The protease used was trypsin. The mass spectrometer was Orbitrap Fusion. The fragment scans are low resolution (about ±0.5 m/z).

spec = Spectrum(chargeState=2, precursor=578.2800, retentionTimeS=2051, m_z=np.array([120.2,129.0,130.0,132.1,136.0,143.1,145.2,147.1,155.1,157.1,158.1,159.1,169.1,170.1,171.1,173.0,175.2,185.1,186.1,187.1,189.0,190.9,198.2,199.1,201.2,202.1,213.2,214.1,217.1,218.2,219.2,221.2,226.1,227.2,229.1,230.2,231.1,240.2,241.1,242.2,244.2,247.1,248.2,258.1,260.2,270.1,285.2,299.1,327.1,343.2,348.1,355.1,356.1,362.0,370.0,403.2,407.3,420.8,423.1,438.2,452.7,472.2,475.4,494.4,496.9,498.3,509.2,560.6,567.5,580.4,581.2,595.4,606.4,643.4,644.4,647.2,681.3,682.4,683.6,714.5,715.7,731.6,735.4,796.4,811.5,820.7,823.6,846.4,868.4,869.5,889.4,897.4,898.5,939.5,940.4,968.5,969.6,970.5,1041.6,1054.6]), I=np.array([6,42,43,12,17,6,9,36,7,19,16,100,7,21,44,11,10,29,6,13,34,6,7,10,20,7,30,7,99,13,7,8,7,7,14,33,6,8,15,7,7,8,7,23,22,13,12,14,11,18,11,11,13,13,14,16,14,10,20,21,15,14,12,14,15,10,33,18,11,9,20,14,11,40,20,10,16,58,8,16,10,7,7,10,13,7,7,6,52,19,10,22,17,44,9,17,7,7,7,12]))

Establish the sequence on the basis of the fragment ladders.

Since the precursor at m/z 578.2800 has charge 2+, its neutral mass is 1154.545 Da.

We read the y series from the C-terminus, starting from water plus a proton (19.018):
y1 147.1: +128.1 = K/Q
y2 260.2: +113.1 = L/I
y3 407.3: +147.1 = F
y4 494.4: +87.1 = S
y5 595.4: +101.0 = T
y6 682.4: +87.0 = S
y7 811.5: +129.1 = E
y8 868.4: +56.9 = G
y9 939.5: +71.1 = A
y10 1054.6: +115.1 = D
Remainder from the last y ion to MH+: 101.0 = T

TDAGESTSFIK matches; calculated mass 1154.546 Da. The mass differences alone cannot distinguish L from I or K from Q.

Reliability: confident
Annotation: 120.2 is F immonium, 129.0 is y1-H2O, 130.0 is y1-NH3, 147.1 is y1, 189.0 is a2, 199.1 is b2-H2O, 217.1 is b2, 260.2 is y2, 270.1 is b3-H2O, 327.1 is b4-H2O, 407.3 is y3, 494.4 is y4, 595.4 is y5, 682.4 is y6, 683.6 is y6 isotope, 811.5 is y7, 868.4 is y8, 869.5 is y8 isotope, 939.5 is y9, 940.4 is y9 isotope, 1054.6 is y10